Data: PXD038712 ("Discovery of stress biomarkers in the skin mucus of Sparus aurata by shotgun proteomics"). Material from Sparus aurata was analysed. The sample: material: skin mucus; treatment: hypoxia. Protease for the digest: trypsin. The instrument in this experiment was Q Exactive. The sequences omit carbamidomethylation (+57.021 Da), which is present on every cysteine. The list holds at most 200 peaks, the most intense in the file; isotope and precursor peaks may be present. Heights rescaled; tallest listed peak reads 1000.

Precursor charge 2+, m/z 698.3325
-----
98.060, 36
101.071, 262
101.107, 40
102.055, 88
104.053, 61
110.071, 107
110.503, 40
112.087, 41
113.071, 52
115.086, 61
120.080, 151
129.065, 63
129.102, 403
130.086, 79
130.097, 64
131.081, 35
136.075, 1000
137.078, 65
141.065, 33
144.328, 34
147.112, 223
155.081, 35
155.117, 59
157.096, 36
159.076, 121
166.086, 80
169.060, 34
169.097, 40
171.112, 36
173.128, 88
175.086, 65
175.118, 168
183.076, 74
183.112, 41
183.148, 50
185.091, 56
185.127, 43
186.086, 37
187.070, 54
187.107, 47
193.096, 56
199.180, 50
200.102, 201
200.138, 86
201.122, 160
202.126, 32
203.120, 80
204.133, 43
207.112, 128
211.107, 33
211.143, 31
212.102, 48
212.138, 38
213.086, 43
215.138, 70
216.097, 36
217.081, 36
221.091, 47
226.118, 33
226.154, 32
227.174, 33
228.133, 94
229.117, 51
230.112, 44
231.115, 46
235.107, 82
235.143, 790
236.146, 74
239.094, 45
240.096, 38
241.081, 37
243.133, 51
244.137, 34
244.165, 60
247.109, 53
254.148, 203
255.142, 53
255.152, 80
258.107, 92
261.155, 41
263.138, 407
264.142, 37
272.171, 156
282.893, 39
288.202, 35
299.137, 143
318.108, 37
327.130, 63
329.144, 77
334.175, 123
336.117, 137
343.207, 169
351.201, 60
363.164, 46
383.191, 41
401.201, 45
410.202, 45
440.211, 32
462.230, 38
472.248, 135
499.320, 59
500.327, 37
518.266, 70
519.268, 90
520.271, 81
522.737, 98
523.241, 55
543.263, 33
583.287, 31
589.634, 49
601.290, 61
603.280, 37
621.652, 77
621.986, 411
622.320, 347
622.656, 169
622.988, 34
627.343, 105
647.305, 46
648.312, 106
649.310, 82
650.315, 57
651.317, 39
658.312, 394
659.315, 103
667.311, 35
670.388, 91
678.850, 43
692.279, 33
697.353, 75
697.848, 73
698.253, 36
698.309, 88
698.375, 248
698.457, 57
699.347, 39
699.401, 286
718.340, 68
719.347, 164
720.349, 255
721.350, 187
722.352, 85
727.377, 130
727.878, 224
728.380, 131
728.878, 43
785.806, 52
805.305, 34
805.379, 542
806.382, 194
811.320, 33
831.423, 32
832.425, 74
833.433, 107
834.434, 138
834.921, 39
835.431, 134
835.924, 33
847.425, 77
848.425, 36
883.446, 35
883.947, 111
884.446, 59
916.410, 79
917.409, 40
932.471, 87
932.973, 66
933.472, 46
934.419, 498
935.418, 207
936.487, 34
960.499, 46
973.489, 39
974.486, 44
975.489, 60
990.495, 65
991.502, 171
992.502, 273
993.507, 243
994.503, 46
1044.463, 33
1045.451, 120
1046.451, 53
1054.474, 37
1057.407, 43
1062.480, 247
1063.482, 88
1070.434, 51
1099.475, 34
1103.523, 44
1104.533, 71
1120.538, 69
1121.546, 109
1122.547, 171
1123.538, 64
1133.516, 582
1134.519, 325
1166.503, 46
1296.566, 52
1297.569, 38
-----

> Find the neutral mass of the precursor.
A neutral mass of 1394.650 Da follows from (m/z − 1.00728) × 2.

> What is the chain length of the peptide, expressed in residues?
Peptide length = 12 residues.

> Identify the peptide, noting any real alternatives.
VYAQEFGEEAPR
Estimated probability: 0.99

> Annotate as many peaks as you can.
136.075 imm Y | 235.143 a2 | 1133.516 y10 | 805.379 y7 | 934.419 y8 | 263.138 b2 | 658.312 y6 | 1134.519 y10 13C | 101.071 imm Q | 1062.480 y9 | 935.418 y8 13C | 200.102 int AQ | 806.382 y7 13C | 343.207 y3 | 175.118 y1 | 272.171 y2 | 120.080 imm F | 472.248 y4 | 207.112 int YA-28 | 334.175 b3 | 159.076 int GE-28 | 1045.451 y9-17 | 659.315 y6 13C | 522.737 y9-18^2 | 258.107 int QE | 1063.482 y9 13C | 102.055 imm E | 235.107 int YA | 916.410 y8-18 | 329.144 int AQE | 236.146 a2 13C | 137.078 imm Y 13C | 601.290 y5 | 523.241 y9-18^2 13C | 187.070 int GE | 255.142 y2-17 | 1046.451 y9-17 13C | 363.164 int YAQ | 230.112 int QE-28 | 112.087 imm R-17 | 917.409 y8-18 13C | 169.097 int AP | 462.230 b4 | 240.096 int QE-18 | 264.142 b2 13C | 169.060 int GE-18 | 1044.463 y9-18

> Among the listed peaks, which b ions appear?
b2, b3 and b4.

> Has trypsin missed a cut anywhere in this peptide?
No missed sites.